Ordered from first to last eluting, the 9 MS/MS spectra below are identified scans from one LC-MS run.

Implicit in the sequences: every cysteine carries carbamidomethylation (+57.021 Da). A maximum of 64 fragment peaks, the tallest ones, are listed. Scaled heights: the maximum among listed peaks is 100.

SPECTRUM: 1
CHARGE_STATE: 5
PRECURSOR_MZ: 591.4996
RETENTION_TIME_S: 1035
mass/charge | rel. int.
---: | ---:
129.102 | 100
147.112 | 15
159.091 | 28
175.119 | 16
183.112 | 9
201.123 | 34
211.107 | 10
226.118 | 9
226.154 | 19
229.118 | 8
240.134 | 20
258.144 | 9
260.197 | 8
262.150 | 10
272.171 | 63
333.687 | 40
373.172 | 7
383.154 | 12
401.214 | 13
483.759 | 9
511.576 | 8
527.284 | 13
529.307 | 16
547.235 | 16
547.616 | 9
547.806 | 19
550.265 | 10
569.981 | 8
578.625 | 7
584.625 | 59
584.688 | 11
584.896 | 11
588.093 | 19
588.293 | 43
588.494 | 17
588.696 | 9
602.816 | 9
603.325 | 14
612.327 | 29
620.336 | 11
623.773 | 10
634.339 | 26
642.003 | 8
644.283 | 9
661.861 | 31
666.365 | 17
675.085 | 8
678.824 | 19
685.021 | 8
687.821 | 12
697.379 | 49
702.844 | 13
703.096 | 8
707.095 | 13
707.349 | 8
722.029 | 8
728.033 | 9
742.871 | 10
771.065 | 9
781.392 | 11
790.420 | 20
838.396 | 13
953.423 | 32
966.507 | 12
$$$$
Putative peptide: KEDSSPKEETDKWAVEKGKDHKEPR 99%
PTMs: none | Bond coverage: 20 of 24 | Order taken from the database: K1-E2, T10-D11, G18-K19
Peak identities:
ion	m/z
y2	272.171
y12^2	697.379
parent-NH3^5 M+1	588.293
y5^2	333.687
internal-VE-CO	201.123
y11^2	661.861
y10^2	612.327
Imm-W	159.091
y13^2	790.420
b2-H2O	240.134
y9^2	547.806
parent-NH3^5	588.093
internal-PK	226.154
parent-NH3^5 M+2	588.494
y5	666.365
y1	175.119
y4	529.307
b5	547.235
y10-H2O^2	603.325
y3	401.214
y13^3	527.284
b12^2	687.821
y8	966.507
y6	781.392
b11^2	623.773
internal-VE-H2O	211.107
y18^3	728.033
y8^2	483.759
b6	644.283
b2	258.144
parent-NH3^5 M+3	588.696
y14^3	569.981
y16^3	642.003
internal-VE	229.118
y17^3	685.021
b3	373.172

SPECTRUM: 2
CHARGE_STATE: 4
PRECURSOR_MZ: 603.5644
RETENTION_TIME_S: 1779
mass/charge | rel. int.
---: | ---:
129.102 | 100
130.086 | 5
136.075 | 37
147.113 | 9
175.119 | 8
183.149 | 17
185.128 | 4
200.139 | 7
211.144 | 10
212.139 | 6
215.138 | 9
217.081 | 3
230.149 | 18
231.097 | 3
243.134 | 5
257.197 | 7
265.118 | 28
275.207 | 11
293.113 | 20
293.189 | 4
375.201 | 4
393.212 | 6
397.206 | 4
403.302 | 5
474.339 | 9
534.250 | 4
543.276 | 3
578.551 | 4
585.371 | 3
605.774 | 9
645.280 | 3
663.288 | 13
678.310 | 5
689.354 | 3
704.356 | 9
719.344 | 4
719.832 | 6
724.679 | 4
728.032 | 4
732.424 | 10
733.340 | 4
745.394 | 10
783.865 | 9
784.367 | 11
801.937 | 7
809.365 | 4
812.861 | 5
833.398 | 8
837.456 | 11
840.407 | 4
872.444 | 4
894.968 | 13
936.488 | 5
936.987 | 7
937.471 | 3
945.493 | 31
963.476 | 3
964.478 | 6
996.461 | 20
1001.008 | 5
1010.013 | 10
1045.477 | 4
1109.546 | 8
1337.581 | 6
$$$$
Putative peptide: TKYETDAIQ[Deamidated]RTEELEEAKKK 99%
PTMs: deamidation on Q9 | Bond coverage: 14 of 19 | Order taken from the database: T1-K2, Q9-E12
Peak identities:
ion	m/z
y1-H2O	129.102
Imm-Y	136.075
y16^2	945.493
internal-YE-CO	265.118
b17-NH3^2	996.461
internal-YE	293.113
b2	230.149
y15^2	894.968
y2	275.207
b13^2 M+1	784.367
y14^2	837.456
y17^2	1010.013
y6	732.424
y12^2	745.394
internal-IQ[Deamidated]-CO	215.138
y4	474.339
b13^2	783.865
y1	147.113
y2-H2O	257.197
y16-NH3^2	936.987
y13^2	801.937
internal-AK	200.139
b2-H2O	212.139
b3	393.212
internal-IQ[Deamidated]	243.134
y1-NH3	130.086
y16-H2O^2	936.488
y17-H2O^2	1001.008
y3	403.302
b12^2	719.344
y5-H2O^2	293.189
b3-H2O	375.201
b14^2	840.407
internal-AI	185.128
b7	809.365
y18^3	728.032
internal-TD	217.081
y5-H2O	585.371
internal-ET	231.097

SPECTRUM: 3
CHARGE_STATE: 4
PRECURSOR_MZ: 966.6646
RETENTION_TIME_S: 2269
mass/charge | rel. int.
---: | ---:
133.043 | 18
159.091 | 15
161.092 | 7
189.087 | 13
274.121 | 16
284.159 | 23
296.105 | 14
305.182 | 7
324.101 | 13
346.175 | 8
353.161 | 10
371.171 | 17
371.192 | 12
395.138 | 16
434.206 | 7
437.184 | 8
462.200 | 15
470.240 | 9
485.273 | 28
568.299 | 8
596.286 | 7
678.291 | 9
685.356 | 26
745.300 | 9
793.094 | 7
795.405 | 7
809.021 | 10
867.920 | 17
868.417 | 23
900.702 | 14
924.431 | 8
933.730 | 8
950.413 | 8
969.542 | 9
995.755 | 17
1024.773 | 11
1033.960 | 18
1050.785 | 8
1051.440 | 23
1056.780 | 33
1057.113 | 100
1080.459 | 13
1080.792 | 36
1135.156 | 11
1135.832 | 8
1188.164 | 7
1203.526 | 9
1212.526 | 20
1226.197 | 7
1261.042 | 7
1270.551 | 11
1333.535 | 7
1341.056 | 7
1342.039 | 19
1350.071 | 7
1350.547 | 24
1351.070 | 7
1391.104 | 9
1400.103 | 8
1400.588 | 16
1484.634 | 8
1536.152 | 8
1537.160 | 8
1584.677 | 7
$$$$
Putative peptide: TSLCYAPSWVCDGANDCGDYSDERDCPGVKRPR 90%
PTMs: only the fixed ones | Bond coverage: 11 of 32 | Order taken from the database: T1-S2, S8-D12, G13-D16, C17-D19, Y20-D22, E23-D25, C26-R33
Peak identities:
ion	m/z
y27^3 M+1	1057.113
y28^3 M+1	1080.792
y27^3	1056.780
y8^2	485.273
y11^2	685.356
y14^2 M+1	868.417
b3-H2O	284.159
y21^2	1212.526
y17^2	1033.960
Imm-C(cam)	133.043
y14^2	867.920
internal-PSW	371.171
internal-CYA	395.138
b4	462.200
Imm-W	159.091
b2	189.087
y28^3	1080.459
internal-PSW-H2O	353.161
internal-PSWVCD	745.300
internal-PSWV	470.240
y21-H2O^2	1203.526
y8	969.542
b6-H2O	678.291
internal-LCY	437.184
y26^2	1536.152
y22-H2O^2	1261.042
a4	434.206
a2	161.092
y23-H2O^2	1341.056
y30^3	1188.164
y27^2	1584.677

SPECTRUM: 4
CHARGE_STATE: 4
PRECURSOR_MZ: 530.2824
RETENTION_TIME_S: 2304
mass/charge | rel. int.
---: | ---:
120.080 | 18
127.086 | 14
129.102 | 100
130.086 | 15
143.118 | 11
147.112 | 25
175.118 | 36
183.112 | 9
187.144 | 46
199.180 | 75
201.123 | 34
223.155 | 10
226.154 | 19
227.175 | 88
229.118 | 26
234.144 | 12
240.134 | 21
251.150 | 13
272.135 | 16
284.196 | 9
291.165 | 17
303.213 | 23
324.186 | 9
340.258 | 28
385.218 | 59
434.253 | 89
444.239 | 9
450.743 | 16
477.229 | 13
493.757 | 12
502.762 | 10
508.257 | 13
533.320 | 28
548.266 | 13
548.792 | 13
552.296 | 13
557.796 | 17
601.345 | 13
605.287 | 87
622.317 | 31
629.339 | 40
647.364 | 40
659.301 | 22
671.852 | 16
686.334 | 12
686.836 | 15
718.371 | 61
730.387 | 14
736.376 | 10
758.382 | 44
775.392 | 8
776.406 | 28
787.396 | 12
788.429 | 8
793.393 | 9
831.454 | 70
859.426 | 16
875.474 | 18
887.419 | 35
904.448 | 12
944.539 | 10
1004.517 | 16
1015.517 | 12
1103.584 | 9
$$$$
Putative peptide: DRLPFEEKVEVENVMKR 99%
PTMs: none | Bond coverage: 14 of 16 | Order taken from the database: D1-R2, P4-F5
Peak identities:
ion	m/z
y3	434.253
b3	385.218
b6	758.382
b5	629.339
y5	647.364
y1	175.118
b7	887.419
internal-VE-CO	201.123
b10^2	622.317
y6	776.406
y4	533.320
internal-VE	229.118
y2	303.213
y7	875.474
Imm-F	120.080
b9^2	557.796
y8	1004.517
a7	859.426
b11^2	671.852
b2	272.135
a6	730.387
a5	601.345
b9-H2O^2	548.792
y9^2	552.296
b8	1015.517
y8-H2O^2	493.757
y8^2	502.762
b12^2	736.376
b13^2	793.393
y9	1103.584
y5^2	324.186

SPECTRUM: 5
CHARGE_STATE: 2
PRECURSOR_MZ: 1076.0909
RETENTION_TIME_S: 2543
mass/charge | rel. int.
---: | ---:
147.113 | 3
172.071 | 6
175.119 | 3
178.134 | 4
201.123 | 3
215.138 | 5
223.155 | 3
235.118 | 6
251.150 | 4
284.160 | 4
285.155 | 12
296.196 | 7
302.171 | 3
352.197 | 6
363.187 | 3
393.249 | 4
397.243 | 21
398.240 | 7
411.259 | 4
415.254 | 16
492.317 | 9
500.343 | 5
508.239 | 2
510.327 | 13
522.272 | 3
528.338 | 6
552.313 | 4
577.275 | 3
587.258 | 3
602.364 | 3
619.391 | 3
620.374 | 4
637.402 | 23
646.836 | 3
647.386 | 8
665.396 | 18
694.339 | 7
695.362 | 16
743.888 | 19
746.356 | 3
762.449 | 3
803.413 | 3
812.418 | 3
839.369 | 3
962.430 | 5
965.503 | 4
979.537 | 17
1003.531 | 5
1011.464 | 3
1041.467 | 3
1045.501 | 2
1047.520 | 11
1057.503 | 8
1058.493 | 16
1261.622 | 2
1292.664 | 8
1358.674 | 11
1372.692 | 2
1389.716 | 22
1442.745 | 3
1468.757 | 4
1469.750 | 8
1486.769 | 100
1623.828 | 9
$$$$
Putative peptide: LTVTLHPPPTDSTLRPMFK 99%
PTMs: none | Bond coverage: 9 of 18 | Order taken from the database: L1-T2, V3-T4, P9-D11, S12-R15, P16-F18
Peak identities:
ion	m/z
y13	1486.769
a6	637.402
y12	1389.716
b4-H2O	397.243
y13^2	743.888
b6	665.396
y8	979.537
b4	415.254
y12^2	695.362
b5-H2O	510.327
y14	1623.828
b6-H2O	647.386
y11	1292.664
y13-NH3	1469.750
b3-H2O	296.196
internal-HP	235.118
internal-TLH	352.197
b5	528.338
a5	500.343
b2	215.138
internal-TVT-H2O	284.160
y13-H2O	1468.757
internal-LH	251.150
y14-H2O^2	803.413
y14^2	812.418
internal-TV	201.123
y4	522.272
internal-TVT	302.171
b7	762.449
y11^2	646.836
y1	147.113
internal-LH-CO	223.155
internal-PPPTD	508.239
y12-NH3	1372.692

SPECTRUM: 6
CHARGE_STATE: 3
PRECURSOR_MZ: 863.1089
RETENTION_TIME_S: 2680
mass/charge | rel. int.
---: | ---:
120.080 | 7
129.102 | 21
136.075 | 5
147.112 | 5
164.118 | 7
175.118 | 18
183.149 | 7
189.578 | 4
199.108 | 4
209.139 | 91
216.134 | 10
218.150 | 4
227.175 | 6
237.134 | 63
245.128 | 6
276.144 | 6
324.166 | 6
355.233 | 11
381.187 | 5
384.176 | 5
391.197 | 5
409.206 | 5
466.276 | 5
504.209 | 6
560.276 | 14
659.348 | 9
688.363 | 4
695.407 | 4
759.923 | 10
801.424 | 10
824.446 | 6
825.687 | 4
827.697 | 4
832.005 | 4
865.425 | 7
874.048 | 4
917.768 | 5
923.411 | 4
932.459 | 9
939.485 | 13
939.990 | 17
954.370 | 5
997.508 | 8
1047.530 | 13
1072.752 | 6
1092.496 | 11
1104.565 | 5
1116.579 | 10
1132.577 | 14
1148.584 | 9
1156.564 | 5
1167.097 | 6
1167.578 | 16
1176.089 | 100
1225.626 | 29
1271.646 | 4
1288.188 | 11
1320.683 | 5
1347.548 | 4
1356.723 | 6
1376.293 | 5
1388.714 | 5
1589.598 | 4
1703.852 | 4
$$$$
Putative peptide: HVSGITDTEEERIKEAAAYIAQR 90%
PTMs: none | Bond coverage: 10 of 22 | Order taken from the database: T6-D7, T8-E9, R12-Q22
Peak identities:
ion	m/z
y21^2	1176.089
a2	209.139
b2	237.134
y22^2	1225.626
y1	175.118
y16^2 M+1	939.990
y21-NH3^2	1167.578
y20^2	1132.577
y18^2	1047.530
y16^2	939.485
y13^2	759.923
b3	324.166
y14^2	824.446
y21-H2O^2	1167.097
Imm-Y	136.075
b4	381.187
y12^2	695.407

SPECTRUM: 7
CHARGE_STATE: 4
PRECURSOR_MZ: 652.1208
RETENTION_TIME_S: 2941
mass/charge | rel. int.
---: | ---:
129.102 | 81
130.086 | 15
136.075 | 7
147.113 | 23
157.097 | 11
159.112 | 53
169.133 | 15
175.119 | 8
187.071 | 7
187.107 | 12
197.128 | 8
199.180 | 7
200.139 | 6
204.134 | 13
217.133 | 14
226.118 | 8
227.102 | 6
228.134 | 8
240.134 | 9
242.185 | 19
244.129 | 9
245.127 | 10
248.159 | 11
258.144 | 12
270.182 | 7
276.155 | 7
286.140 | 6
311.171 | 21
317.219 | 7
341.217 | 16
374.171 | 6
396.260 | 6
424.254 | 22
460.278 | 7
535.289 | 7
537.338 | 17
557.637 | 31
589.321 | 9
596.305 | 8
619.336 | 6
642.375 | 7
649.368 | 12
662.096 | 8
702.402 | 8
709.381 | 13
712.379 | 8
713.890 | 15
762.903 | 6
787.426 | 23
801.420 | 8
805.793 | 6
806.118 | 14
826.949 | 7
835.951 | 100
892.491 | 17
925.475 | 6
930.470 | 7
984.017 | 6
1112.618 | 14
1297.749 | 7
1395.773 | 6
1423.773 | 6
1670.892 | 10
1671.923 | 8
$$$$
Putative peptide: VGEPVNLLIPFQ[Deamidated]GKPRPQVTWTK 99%
PTMs: deamidation on Q12 | Bond coverage: 13 of 22 | Order taken from the database: V1-G2, P4-N6, G13-K14, P15-V19, T20-W21
Peak identities:
ion	m/z
y14^2	835.951
a2	129.102
y14^3	557.637
y13^2	787.426
y1	147.113
internal-PVNL	424.254
internal-PVN	311.171
y15^2	892.491
internal-PVNLL	537.338
internal-NLL	341.217
y12^2	713.890
internal-PV-CO	169.133
y1-NH3	130.086
y9	1112.618
internal-PF-CO	217.133
b7	709.381
y11^2	649.368
a3	258.144
b2	157.097
y2	248.159
internal-PF	245.127
y14	1670.892
internal-PV	197.128
internal-PQ	226.118
b6	596.305
internal-NL	228.134
y14-H2O^2	826.949
y4	535.289
internal-GE	187.071
b3	286.140
internal-PFQ[Deamidated]	374.171
internal-NL-CO	200.139
internal-EP	227.102

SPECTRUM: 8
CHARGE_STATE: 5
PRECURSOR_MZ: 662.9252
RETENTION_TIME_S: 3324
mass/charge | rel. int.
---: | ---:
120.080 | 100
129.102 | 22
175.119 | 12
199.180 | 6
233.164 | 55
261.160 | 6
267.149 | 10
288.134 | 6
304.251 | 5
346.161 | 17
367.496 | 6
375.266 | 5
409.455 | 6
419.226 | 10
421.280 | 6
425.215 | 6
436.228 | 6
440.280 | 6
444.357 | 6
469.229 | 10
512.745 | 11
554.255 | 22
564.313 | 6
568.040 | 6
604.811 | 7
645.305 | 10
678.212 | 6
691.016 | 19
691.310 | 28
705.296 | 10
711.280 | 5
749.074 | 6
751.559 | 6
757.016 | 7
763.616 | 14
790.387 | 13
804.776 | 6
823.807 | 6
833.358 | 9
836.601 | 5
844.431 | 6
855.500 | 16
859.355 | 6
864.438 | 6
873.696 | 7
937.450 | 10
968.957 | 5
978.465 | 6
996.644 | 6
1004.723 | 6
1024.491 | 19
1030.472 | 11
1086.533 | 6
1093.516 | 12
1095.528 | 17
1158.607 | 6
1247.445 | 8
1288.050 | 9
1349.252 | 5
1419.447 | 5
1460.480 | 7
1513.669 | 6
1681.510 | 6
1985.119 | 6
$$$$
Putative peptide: FLGDRDFNQFSSGEKNIFLASFVHEYSR 90%
PTMs: none | Bond coverage: 13 of 27 | Order taken from the database: F1-L2, G3-Q9, S11-I17, Y26-S27
Peak identities:
ion	m/z
Imm-F	120.080
a2	233.164
y5	691.310
y4	554.255
y18^3	691.016
y8	1024.491
y9	1095.528
y5^2	346.161
y6	790.387
b9	1093.516
y1	175.119
y8^2	512.745
y7^2	469.229
y7	937.450
internal-FLAS	419.226
y10^2	604.811
b17^2	978.465
y3	425.215
b2	261.160

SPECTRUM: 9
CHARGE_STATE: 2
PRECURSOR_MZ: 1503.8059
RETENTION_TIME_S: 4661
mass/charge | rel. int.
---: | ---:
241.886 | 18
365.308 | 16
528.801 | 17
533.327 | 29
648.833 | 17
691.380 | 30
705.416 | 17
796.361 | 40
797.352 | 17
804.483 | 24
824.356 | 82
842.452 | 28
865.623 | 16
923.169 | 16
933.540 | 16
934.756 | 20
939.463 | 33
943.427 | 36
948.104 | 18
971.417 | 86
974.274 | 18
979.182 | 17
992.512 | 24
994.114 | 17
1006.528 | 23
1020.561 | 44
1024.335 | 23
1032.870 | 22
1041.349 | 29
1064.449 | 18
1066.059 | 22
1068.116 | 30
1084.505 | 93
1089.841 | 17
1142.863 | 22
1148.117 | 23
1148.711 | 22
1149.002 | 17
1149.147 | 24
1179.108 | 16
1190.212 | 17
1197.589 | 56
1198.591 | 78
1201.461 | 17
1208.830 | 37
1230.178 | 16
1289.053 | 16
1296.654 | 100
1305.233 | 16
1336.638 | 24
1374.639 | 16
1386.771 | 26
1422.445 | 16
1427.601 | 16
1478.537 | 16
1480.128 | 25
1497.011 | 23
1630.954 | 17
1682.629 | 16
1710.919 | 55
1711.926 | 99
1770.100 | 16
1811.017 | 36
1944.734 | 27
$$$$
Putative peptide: VNSEQEHFLIVPFGLLYSEVTASSLVK 90%
PTMs: none | Bond coverage: 10 of 26 | Order taken from the database: V1-H7, P12-Y17, T21-A22, S23-K27
Peak identities:
ion	m/z
b11	1296.654
b9	1084.505
b8	971.417
b7	824.356
b10 M+1	1198.591
b10	1197.589
y10	1020.561
a7	796.361
a8	943.427
internal-PFGLLY	691.380
y5	533.327
y8	804.483
y7	705.416
y9	933.540

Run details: This one is from Homo sapiens. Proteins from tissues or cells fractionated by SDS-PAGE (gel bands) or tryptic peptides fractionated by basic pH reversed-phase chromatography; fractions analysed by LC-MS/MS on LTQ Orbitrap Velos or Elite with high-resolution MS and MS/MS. Recorded for this sample: clinical group: histologically normal; time: fetal; material: heart; extract: basic reversed-phase peptide fractionation; method: basic reversed-phase fractionation, LTQ Orbitrap Elite; fraction: 16. The sample was digested using trypsin. The spectra were recorded with HCD fragmentation.